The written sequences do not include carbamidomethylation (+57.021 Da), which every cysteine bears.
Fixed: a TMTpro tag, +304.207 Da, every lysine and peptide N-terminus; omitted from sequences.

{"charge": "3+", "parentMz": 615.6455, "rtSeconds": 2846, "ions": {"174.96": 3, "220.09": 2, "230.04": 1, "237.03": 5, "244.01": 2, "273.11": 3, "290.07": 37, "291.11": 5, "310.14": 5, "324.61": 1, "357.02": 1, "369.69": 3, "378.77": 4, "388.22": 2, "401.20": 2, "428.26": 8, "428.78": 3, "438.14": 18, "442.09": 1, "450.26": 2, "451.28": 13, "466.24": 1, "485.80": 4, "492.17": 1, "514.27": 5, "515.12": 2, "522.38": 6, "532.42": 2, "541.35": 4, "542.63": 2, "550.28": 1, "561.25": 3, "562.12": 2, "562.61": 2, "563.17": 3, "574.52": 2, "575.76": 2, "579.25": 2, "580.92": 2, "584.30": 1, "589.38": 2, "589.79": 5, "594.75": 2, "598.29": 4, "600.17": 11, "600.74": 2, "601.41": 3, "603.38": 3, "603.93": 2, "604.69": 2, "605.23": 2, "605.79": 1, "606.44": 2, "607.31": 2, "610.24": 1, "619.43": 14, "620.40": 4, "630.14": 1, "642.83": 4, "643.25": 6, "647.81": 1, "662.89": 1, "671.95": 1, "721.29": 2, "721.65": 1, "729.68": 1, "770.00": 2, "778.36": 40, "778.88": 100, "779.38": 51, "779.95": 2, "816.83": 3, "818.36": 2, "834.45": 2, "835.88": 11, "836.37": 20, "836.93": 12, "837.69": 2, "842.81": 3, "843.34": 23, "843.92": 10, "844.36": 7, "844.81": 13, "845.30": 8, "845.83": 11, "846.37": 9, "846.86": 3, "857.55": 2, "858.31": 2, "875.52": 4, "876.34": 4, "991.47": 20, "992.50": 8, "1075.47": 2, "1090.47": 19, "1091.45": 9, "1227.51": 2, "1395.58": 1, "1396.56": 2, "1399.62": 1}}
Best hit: WRPGPEQEGVDDR (very high)
Modifications: only the fixed ones
Formula: C73[13C]7H122N22[15N]2O26
Share of listed intensity explained: 30%
Backbone bonds with an ion: 5 of 12
Source protein: SAM-dependent methyltransferase (KY5_6599, A0A291QJC2)
Position in protein: 246-258
Protein's organism: Streptomyces formicae
Order taken from the database: W1-R2, P3-E6, Q7-E8, G9-D11
Fragment matches: y1 = 174.96 | y2 = 290.07 | y5 = 561.25 | y7 = 818.36 | y11^2+ = 600.17 | b8^2+ = 642.83 | b11^2+ = 778.88 | b12^2+ = 836.37 | y2-NH3 = 273.11 | a2 = 619.43

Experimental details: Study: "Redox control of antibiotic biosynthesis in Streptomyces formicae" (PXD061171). In terms of species, the sample is from Streptomyces formicae. Sample details: material: whole-cell biomass; medium: SFM agar; time: 5 days growth. Digestion was done with trypsin. Instrument used: Orbitrap Eclipse. Fragmentation used: CID. Fragment tolerance: 0.5 m/z.